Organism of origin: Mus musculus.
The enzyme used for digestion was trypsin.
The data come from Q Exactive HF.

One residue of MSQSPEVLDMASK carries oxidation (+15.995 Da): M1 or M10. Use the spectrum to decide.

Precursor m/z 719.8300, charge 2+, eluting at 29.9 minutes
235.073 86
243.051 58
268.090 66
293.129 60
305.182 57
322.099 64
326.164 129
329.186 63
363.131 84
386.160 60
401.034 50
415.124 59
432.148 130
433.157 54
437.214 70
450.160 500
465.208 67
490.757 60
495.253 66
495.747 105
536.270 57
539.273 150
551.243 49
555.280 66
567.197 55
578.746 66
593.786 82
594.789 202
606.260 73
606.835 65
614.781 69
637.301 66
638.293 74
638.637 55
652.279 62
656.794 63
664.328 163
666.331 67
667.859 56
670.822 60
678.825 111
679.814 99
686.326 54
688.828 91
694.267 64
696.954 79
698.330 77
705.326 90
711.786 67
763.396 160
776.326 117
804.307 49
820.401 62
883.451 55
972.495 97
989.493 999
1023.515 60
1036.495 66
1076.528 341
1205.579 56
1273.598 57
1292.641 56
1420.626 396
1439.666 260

Evidence: b4 at 450.160, y9 at 989.493 and y10 at 1076.528. Fits M1. Does not fit M10. The location is M1: M(+15.99)SQSPEVLDMASK.

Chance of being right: 99%
Peak assignments:
305.182  y3
551.243  y5
664.328  y6
763.396  y7
989.493  y9
495.253  y9++
1076.528  y10
235.073  b2
363.131  b3
450.160  b4
593.786  y11-H2O++
1273.598  y12-H2O
637.301  y12-H2O++
432.148  b4-H2O